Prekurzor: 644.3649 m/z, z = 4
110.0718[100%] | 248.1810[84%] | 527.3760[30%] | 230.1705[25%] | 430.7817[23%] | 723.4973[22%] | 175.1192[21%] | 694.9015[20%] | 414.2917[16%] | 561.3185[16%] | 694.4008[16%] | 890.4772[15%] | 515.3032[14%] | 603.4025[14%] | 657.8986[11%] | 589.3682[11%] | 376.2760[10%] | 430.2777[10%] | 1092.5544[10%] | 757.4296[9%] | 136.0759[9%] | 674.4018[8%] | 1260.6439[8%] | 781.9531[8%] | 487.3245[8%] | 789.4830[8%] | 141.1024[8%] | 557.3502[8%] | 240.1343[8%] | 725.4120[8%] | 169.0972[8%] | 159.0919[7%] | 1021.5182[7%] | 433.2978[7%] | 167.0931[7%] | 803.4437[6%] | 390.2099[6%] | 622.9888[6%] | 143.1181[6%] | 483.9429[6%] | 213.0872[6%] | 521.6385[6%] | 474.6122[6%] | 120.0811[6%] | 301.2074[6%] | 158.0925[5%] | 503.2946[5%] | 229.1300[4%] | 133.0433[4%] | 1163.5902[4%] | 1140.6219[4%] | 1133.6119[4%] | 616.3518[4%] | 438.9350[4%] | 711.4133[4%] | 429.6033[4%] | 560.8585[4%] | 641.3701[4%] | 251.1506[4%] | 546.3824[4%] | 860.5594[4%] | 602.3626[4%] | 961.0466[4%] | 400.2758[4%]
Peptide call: (+229.16)-AIIPVHLFGHPAAMSEIMAIAR (prob. 99%)
Molecular formula: C115[13C]4H193N30[15N]O28S2
Monoisotopic mass: 2573.4177 Da
Error: +5.0 ppm
Share of listed intensity explained: 57%
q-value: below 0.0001
Protein: Pleiotropic regulatory protein-like (Synpcc7942_0071, Q31S66)
Protein positions: 136-157
Precursor neutral mass: 2573.430 Da
Identified fragments: [(175.1192, "y1"), (430.2777, "y4"), (561.3185, "y5"), (674.4018, "y6"), (803.4437, "y7"), (890.4772, "y8"), (1021.5182, "y9"), (1092.5544, "y10"), (1163.5902, "y11"), (1260.6439, "y12"), (301.2074, "b1"), (414.2917, "b2"), (527.3760, "b3"), (723.4973, "b5"), (860.5594, "b6"), (430.7817, "b6^2+"), (487.3245, "b7^2+"), (560.8585, "b8^2+"), (589.3682, "b9^2+"), (657.8986, "b10^2+"), (438.9350, "b10^3+"), (158.0925, "y1-NH3"), (229.1300, "y2-NH3"), (141.1024, "int(PA-CO)"), (169.0972, "int(PA)"), (240.1343, "int(PAA)"), (251.1506, "int(HL)"), (110.0718, "immonium H"), (120.0811, "immonium F"), (230.1705, "cleaved tag")]

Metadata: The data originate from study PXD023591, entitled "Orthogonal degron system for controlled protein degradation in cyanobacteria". organism=Synechococcus elongatus PCC 7942 = FACHB-805. The peptides result from digestion with trypsin.